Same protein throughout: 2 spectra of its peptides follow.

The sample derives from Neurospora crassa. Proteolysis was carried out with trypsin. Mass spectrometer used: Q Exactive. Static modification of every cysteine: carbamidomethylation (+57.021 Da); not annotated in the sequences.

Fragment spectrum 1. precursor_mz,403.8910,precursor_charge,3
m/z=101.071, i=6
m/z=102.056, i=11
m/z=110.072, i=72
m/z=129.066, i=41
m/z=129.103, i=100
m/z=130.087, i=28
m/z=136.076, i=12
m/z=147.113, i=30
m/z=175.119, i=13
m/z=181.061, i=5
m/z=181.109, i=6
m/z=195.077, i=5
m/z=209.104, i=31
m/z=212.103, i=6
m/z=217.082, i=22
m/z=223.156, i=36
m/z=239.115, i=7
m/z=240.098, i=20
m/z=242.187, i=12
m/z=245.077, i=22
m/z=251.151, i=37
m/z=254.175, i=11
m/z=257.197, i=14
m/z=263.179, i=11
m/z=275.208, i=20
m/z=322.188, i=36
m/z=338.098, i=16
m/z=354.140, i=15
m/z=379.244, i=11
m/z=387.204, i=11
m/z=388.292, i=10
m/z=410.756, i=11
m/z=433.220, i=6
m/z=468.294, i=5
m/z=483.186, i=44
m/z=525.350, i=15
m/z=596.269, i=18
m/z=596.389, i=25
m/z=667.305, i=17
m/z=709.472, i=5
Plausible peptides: {"QQDEIAHIKK": "near certain"}
Peak identities:
- y(1)-H2O, 129.103
- H immonium, 110.072
- b(4)-H2O, 483.186
- internal HI, 251.151
- internal IAH, 322.188
- internal HI-CO, 223.156
- internal AH, 209.104
- y(1), 147.113
- y(1)-NH3, 130.087
- y(5), 596.389
- internal DE, 245.077
- internal DE-CO, 217.082
- y(2), 275.208
- b(2)-NH3, 240.098
- b(5)-H2O, 596.269
- b(6)-H2O, 667.305
- b(3)-H2O, 354.140
- y(4), 525.350
- y(2)-H2O, 257.197
- internal IK, 242.187
- y(4)^2, 263.179
- E immonium, 102.056
- internal HIK, 379.244
- y(7)-H2O^2, 410.756
- y(3), 388.292
- b(2)-H2O, 239.115
- a(1), 101.071
- internal AH-CO, 181.109
- y(6), 709.472

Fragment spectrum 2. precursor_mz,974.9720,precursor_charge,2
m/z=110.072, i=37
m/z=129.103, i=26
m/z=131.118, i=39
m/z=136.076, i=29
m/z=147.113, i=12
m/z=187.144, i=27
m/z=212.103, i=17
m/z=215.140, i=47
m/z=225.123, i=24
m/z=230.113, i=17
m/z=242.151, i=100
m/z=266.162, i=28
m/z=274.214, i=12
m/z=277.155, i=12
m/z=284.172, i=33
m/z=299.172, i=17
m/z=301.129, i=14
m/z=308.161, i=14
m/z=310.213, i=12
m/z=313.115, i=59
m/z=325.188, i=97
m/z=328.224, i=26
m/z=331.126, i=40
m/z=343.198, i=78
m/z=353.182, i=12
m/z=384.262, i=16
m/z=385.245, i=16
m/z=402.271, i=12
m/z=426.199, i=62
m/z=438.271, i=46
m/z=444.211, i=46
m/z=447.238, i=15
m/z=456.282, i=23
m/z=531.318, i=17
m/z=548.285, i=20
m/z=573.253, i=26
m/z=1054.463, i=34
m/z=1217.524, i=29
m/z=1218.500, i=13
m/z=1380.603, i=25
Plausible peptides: {"LQTLIYYGGNYDTYHK": "near certain"}
Peak identities:
- b(2), 242.151
- b(3)-H2O, 325.188
- b(3), 343.198
- internal TL, 215.140
- b(4)-H2O, 438.271
- H immonium, 110.072
- y(9), 1054.463
- y(2), 284.172
- Y immonium, 136.076
- y(10), 1217.524
- y(2)-H2O, 266.162
- internal TL-CO, 187.144
- y(1)-H2O, 129.103
- internal TLI, 328.224
- y(11), 1380.603
- b(2)-NH3, 225.123
- b(4), 456.282
- y(4), 548.285
- internal QT-H2O, 212.103
- internal QT, 230.113
- y(3), 447.238
- internal YH, 301.129
- internal TLI-H2O, 310.213
- y(1), 147.113
- internal IY, 277.155

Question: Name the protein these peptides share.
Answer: ATP-binding cassette sub-family F member 2 (NCU08920, Q1K670).

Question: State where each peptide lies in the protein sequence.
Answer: LQTLIYYGGNYDTYHK (297-312), QQDEIAHIKK (328-337).

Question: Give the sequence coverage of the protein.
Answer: 26/613 residues (4%).